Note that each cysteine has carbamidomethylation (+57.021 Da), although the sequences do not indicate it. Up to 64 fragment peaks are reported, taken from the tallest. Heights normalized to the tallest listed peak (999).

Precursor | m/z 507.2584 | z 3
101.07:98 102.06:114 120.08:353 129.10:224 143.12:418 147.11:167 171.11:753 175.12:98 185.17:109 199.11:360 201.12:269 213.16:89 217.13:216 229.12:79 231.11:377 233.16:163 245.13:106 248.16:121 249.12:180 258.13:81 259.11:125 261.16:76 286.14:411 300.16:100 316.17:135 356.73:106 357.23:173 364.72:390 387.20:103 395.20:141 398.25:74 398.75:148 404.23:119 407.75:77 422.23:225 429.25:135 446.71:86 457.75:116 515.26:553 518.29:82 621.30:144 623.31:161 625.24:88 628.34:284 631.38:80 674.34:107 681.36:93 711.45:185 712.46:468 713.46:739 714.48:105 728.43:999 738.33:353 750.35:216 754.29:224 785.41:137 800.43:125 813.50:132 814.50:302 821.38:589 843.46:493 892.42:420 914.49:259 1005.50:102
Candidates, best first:
1. PFAAQIAAEDCAKK (confidence 99%)
PTMs: only the fixed ones
Molecular formula: C66H106N18O21S
Error: +2.2 ppm
Share of listed intensity explained: 27%
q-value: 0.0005
Taxon: Rhizobium johnstonii
What each peak is:
- immonium Q, 101.07
- immonium E, 102.06
- immonium F, 120.08
- y1-H2O, 129.10
- y1, 147.11
- a2, 217.13
- b2, 245.13
- b3, 316.17
- b4, 387.20
- y8^2, 446.71
- b5, 515.26
- y5, 621.30
- b6, 628.34
- y6, 750.35
- y7, 821.38
- y8, 892.42
- y9, 1005.50

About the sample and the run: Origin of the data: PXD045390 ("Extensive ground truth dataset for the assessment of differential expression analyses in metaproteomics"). The sample was digested using trypsin. Setup: Orbitrap Exploris 480, HCD.